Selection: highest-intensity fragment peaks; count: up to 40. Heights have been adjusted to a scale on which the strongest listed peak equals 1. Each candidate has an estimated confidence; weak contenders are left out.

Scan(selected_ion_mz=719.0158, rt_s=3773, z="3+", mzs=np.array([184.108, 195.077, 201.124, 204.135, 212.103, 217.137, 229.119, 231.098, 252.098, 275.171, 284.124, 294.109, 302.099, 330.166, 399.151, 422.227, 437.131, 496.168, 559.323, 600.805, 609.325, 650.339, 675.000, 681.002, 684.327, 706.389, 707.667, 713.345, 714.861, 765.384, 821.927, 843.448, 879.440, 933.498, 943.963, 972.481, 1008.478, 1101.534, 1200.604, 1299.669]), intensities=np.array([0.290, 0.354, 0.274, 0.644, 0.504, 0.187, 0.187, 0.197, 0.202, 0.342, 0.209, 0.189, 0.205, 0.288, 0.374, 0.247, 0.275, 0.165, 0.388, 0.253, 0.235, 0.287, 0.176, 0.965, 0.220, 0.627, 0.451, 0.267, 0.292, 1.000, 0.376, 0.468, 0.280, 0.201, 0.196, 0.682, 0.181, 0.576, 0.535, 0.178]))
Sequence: NPGEDITEVVEEHFGNLAGK
Est. probability: 99%
Formula: C93H143N25O34 | Error: +1.2 ppm | Cleavages seen: 15 of 19 | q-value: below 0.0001 | From protein: HAAAP family serine/threonine permease (GPY51_00505, A0A6L9JKY9) | Position in protein: 84-103 | Precursor neutral mass: 2154.026 Da | Order not shown by the fragments: G15-L17, G19-K20
Fragment annotation:
184.108	a2
195.077	b2-NH3
201.124	internal DI-CO
204.135	y2
212.103	b2
229.119	internal DI
231.098	internal TE
252.098	b3-NH3
275.171	y3
284.124	internal PGE
302.099	internal GED
330.166	internal DIT
399.151	internal PGED
422.227	y8^2
496.168	b5-NH3
559.323	y6
600.805	y11^2
650.339	y12^2
681.002	y19^3
706.389	y7
713.345	parent-NH3^3
714.861	y13^2
765.384	y14^2
821.927	y15^2
843.448	y8
879.440	y16^2
943.963	y17^2
1101.534	y10
1200.604	y11
1299.669	y12

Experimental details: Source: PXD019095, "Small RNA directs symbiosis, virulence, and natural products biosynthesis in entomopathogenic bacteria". Source species: Photorhabdus laumondii. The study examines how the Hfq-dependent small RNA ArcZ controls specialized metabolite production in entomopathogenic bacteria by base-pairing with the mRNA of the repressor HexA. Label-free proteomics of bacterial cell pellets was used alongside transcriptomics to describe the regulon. Protein cleavage by trypsin. MS used: Q Exactive.